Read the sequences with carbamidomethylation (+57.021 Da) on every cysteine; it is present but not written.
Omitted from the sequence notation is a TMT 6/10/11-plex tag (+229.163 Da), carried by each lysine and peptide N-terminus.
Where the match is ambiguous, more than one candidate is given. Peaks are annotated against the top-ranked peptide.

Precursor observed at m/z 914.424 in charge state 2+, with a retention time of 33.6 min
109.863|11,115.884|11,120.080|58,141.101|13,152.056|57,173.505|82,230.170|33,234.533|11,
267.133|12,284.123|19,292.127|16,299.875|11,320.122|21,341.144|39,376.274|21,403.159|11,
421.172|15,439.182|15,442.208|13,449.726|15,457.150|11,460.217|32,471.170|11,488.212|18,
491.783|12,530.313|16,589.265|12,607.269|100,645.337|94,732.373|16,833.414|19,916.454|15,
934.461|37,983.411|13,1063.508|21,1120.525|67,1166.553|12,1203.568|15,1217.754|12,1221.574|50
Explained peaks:
267.133  y2+ +FT
439.182  y4+ +DG
607.269  y6+ +PA
530.313  b4+
645.337  b5+ +D
732.373  b6+ +S
833.414  b7+ +T
934.461  b8+ +T
1063.508  b9+ +E
1120.525  b10+ +G
1221.574  b11+ +T
421.172  y4-H2O+
589.265  y6-H2O+
916.454  b8-H2O+
1203.568  b11-H2O+
284.123  internal PAD
320.122  internal DGF
341.144  internal PADG
488.212  internal PADGF
120.080  F immonium
230.170  cleaved tag
Likeliest peptide: AASADSTTEGTPADGFT, confident, 99%
Mods: only the fixed ones | Molecular formula: C73[13C]4H119N18[15N]O32 | Calculated mass: 1826.8373 Da | Cleavages seen: 10 of 16 | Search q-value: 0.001 | From protein: Core histone macro-H2A.1 (MACROH2A1, O75367) | Organism: Homo sapiens | Neutral mass: 1826.833 Da | Specificity: one end was not made by the enzyme | Residues whose order the peaks leave open: A1-A4, P12-A13, D14-G15, F16-T17

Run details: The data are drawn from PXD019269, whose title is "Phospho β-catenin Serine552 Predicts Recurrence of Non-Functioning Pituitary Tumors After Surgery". Biological source: Homo sapiens. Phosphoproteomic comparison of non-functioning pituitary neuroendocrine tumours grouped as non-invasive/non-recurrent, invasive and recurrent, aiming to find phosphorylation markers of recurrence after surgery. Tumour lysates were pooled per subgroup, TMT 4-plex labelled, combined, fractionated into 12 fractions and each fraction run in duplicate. SDS lysis of frozen tumour tissue, pooling per subgroup, trypsin digestion, TMT 4-plex labelling, basic pH RP fractionation into 12 fractions, TiO2 phosphopeptide enrichment; nanoLC-MS/MS on Orbitrap Fusion/Velos, HCD, data-dependent. Recorded for this sample: material: pituitary tumour tissue; clinical group: non-functioning pituitary tumour; extract: TiO2 phosphopeptide enrichment; tmt channels: non-invasive/non-recurrent (126), invasive (127, 129), recurrent (130); fraction: bRPLC fraction 4. Proteins were cut into peptides with trypsin. Peptides were fragmented with HCD.